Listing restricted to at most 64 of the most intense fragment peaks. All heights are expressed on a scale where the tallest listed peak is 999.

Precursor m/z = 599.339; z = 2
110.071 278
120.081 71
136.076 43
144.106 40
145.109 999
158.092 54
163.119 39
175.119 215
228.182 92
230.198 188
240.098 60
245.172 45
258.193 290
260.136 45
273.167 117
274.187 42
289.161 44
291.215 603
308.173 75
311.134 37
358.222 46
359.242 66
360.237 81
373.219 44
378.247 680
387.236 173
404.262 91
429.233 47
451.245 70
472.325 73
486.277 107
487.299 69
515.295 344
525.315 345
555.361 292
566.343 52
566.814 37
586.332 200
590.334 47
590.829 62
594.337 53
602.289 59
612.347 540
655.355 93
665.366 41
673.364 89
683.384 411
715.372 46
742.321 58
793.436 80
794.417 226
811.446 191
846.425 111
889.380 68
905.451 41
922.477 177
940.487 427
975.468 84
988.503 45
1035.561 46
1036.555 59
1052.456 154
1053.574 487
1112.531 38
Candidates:
1. [iTRAQ4plex]-IEQASFSK[iTRAQ4plex] (confidence 99%)
Calculated monoisotopic mass: 1196.6645 Da
Explained intensity: 66%
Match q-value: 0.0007
Protein's organism: Mus musculus
Precursor neutral mass: 1196.663 Da
Specificity: one end was not made by the enzyme
Matched peaks:
145.109  tag ion
378.247  y2
291.215  y1
612.347  y4
940.487  y7
683.384  y5
525.315  y3
515.295  b3
258.193  b1
794.417  y6-NH3
586.332  b4
811.446  y6
230.198  a1
922.477  y7-H2O
387.236  b2
655.355  b5-H2O
673.364  b5
360.237  y2-H2O
793.436  y6-H2O
120.081  F immonium
487.299  a3
359.242  a2
590.829  p-NH3++
594.337  y4-H2O
590.334  p-H2O++
274.187  y1-NH3

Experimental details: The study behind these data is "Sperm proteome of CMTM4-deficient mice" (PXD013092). The sample analysed here came from Mus musculus. For digestion, trypsin was used. The mass spectrometer used for acquisition was Q Exactive.